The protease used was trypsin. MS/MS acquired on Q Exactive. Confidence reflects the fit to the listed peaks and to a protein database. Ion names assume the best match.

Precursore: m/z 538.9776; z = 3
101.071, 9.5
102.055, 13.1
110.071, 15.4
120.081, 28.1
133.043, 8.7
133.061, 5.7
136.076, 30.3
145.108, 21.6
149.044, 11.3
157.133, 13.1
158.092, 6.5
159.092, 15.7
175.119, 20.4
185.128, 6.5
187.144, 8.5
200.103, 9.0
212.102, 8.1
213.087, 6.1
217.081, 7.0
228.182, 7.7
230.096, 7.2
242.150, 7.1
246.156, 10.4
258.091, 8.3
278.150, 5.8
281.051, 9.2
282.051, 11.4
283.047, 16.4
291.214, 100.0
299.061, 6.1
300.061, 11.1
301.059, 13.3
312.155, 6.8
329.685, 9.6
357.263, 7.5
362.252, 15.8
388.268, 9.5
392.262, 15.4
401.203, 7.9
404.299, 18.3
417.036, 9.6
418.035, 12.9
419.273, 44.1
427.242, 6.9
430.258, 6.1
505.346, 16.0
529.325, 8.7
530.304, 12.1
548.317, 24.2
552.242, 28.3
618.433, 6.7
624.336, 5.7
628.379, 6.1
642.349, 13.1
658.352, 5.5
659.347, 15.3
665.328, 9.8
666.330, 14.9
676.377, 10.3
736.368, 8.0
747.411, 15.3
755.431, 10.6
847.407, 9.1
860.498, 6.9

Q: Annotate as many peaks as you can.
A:
y1 291.214
y2 362.252
y3 419.273
y4 548.317
y5 676.377
y6 747.411
y7 860.498
b2 185.128
b4 401.203
b6 642.349
b7 755.431
y4-18 530.304
y5-17 659.347
y5-18(2+) 329.685
b6-18 624.336
a2 157.133
Q immonium 101.071
E immonium 102.055
cleaved tag 145.108

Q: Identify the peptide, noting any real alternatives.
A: {"LADTLQILAQEGAK(itraq4)": "99%"}

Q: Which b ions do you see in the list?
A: b2, b4, b6 and b7.